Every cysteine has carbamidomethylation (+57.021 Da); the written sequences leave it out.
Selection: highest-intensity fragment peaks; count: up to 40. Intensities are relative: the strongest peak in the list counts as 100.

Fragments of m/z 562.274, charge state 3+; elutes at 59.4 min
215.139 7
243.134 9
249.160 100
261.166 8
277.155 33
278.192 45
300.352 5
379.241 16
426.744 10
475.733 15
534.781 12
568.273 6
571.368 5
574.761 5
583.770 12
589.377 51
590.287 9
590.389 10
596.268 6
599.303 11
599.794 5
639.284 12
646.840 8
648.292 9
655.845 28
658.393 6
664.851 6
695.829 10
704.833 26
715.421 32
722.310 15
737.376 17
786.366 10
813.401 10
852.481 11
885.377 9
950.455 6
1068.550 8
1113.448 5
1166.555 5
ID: IYLESEHGS(ph)PLTPR(+6)
Certainty: 99%
Next best: none close
Elemental formula: C65[13C]6H112N19O26P
Intensity explained: 86%
From protein: BCL11 transcription factor A (BCL11A, Q9H165)
Fragment assignments: 215.14 = internal LT, 243.13 = internal LE, 249.16 = a2, 261.17 = y2-NH3, 277.16 = b2, 278.19 = y2, 379.24 = y3, 426.74 = y8-H3PO4^2, 475.73 = y8^2, 534.78 = y10-H3PO4^2, 571.37 = y5-H2O, 574.76 = y10-H2O^2, 583.77 = y10^2, 589.38 = y5, 599.30 = y11-H3PO4^2, 639.28 = y11-H2O^2, 648.29 = y11^2, 655.85 = y12-H3PO4^2, 658.39 = y6-H3PO4, 695.83 = y12-H2O^2, 704.83 = y12^2, 715.42 = y7-H3PO4, 737.38 = y13-H3PO4^2, 786.37 = y13^2, 813.40 = y7, 852.48 = y8-H3PO4, 950.46 = y8, 1068.55 = y10-H3PO4

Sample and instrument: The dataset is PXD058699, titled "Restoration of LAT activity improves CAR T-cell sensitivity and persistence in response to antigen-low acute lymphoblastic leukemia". Organism(s): Homo sapiens. Recorded for this sample: strain: Jurkat (CD22BBz CAR clone) co-incubated with NALM6; material: cells; time: 15 min co-incubation; extract: phosphopeptides (TiO2 and Fe-NTA enrichment); fraction: high pH fraction 6. Cleaved with trypsin. Instrument used: Q Exactive HF-X. Fragmentation used: HCD.